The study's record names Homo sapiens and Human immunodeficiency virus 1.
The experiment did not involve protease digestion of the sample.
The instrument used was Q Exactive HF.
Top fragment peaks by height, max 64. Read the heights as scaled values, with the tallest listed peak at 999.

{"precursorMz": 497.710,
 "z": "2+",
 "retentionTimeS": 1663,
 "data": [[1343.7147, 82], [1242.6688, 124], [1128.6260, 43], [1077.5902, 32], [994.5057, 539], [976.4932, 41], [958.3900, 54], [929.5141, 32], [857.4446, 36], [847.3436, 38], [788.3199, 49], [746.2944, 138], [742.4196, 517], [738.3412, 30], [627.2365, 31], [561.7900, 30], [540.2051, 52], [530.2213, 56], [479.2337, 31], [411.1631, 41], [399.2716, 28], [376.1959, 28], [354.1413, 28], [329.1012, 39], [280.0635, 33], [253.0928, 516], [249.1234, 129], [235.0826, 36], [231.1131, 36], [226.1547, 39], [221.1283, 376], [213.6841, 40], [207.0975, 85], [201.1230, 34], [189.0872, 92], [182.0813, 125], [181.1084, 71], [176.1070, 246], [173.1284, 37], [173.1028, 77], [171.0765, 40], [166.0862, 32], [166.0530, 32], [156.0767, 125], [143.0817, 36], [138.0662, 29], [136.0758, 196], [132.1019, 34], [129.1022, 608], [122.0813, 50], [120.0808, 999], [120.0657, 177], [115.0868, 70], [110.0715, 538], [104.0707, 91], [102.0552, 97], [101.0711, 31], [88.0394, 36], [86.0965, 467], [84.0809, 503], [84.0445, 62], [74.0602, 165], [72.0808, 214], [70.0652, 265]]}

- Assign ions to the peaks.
    74.0602 imm T
  84.0445 imm E-18
  88.0394 imm D
  102.0552 y1-18
  110.0715 imm H
  120.0657 y1
  120.0808 imm F
  189.0872 y2-18
  207.0975 y2
  221.1283 a2
  231.1131 b2-18
  249.1234 b2
  354.1413 TDH internal
  411.1631 TDHG internal
  530.2213 y5
  627.2365 y6-18
  746.2944 y7
  788.3199 b7
  847.3436 y8

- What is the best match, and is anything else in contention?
  FTTDHGEST
Probability: 99%
Lower-ranked matches: none close